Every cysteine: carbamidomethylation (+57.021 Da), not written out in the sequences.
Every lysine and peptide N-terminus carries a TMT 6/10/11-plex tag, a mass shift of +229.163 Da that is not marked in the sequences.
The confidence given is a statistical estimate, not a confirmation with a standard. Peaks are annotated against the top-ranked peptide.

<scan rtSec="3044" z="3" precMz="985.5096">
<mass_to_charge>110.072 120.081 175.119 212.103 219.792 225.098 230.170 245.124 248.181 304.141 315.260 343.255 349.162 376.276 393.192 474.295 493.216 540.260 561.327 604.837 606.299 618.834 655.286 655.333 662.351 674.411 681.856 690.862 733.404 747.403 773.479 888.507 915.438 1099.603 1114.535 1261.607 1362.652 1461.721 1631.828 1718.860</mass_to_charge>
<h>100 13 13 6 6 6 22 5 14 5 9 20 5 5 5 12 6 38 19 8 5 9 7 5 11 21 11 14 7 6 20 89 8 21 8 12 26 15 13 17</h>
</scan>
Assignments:
m/z 175.119: y1 +R
m/z 393.192: y3 +MS
m/z 540.260: y4 +F
m/z 655.286: y5 +D
m/z 915.438: y7 +FI
m/z 1114.535: y9 +QA
m/z 1261.607: y10 +F
m/z 1362.652: y11 +T
m/z 1461.721: y12 +V
m/z 1631.828: y14 +GL
m/z 1718.860: y15 +S
m/z 343.255: b1 +I
m/z 474.295: b2 +M
m/z 561.327: b3 +S
m/z 674.411: b4 +L
m/z 773.479: b5 +V
m/z 888.507: b6 +D
m/z 1099.603: b8 +PN
m/z 618.834: b9++ +H
m/z 662.351: b10++ +S
m/z 690.862: b11++ +G
m/z 747.403: b12++ +L
m/z 245.124: y2-NH3
m/z 681.856: b11-H2O++
m/z 315.260: a1
m/z 212.103: internal-PN
m/z 225.098: internal-HS
m/z 349.162: internal-PNH
m/z 493.216: internal-PNHSG
m/z 606.299: internal-PNHSGL
m/z 110.072: imm(H)
m/z 120.081: imm(F)
m/z 230.170: intact tag
Interpretation: IMSLVDPNHSGLVTFQAFIDFMSR [99%]
Elemental formula: C131[13C]4H209N32[15N]O37S2 | Calculated monoisotopic mass: 2953.5033 Da | Bonds covered: 19 of 23 | Source protein: Alpha-actinin-4 (ACTN4, O43707) | Position in protein: 814-837 | Species: Homo sapiens | Order not fixed by the main ion series: P7-N8, Q16-A17, F18-I19, M22-S23

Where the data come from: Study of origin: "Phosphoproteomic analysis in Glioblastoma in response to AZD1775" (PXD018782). The sample was sourced from Homo sapiens. For digestion, trypsin was used. Fragment ions were generated by HCD.